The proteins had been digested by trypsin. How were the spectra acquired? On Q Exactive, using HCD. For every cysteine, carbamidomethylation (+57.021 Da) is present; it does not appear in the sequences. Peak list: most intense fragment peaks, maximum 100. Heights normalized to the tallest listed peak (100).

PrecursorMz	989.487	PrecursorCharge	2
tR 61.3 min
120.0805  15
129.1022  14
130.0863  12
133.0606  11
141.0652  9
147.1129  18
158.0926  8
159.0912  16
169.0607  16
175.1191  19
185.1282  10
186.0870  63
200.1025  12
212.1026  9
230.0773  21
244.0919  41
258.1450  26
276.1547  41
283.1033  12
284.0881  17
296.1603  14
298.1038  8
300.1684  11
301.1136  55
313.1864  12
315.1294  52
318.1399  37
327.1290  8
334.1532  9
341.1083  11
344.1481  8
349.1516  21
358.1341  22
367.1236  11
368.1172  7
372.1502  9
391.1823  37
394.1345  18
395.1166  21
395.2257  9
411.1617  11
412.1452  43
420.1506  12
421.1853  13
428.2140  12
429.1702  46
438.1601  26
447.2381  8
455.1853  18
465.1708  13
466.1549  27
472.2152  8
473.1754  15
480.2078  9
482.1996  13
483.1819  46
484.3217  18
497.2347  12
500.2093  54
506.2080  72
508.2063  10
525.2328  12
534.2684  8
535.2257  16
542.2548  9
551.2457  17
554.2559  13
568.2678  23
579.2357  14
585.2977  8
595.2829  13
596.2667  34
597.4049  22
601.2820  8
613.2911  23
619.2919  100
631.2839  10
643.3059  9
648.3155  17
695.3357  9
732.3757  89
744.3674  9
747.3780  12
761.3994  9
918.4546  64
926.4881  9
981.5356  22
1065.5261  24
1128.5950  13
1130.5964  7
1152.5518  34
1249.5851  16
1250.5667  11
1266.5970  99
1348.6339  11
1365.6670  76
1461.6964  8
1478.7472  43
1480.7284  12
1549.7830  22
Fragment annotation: {"y1": 147.1129, "y2": 276.1547, "y3": 391.1823, "y4": 506.2080, "y5": 619.2919, "y6": 732.3757, "y7": 918.4546, "y8": 1065.5261, "y9": 1152.5518, "y10": 1266.5970, "y11": 1365.6670, "y12": 1478.7472, "y13": 1549.7830, "b2": 186.0870, "b3": 301.1136, "b4": 429.1702, "b5": 500.2093, "b6": 613.2911, "y1-18": 129.1022, "y1-17": 130.0863, "y2-18": 258.1450, "y5-18": 601.2820, "y9-17^2": 568.2678, "y11-17": 1348.6339, "b2-17": 169.0607, "b3-18": 283.1033, "b3-17": 284.0881, "b4-18": 411.1617, "b4-17": 412.1452, "b5-18": 482.1996, "b5-17": 483.1819, "b6-18": 595.2829, "b6-17": 596.2667, "b7-17": 695.3357, "a2": 158.0926, "a5": 472.2152, "a6": 585.2977, "internal-AL": 185.1282, "internal-QA": 200.1025, "internal-ND": 230.0773, "internal-DQ": 244.0919, "internal-WL": 300.1684, "internal-QAL": 313.1864, "internal-DQA": 315.1294, "internal-FW": 334.1532, "internal-NSF": 349.1516, "internal-NDQ": 358.1341, "internal-SFW": 421.1853, "internal-DQAL": 428.2140, "internal-FWL": 447.2381, "internal-SFWL": 534.2684, "internal-NSFW": 535.2257, "imm(F)": 120.0805, "imm(W)": 159.0912}
Candidates:
  ANDQALVNSFWLLDDEK	very strong, 99%
Bond coverage: 15 of 16; Neutral mass: 1976.959 Da; Order not shown by the fragments: A1-N2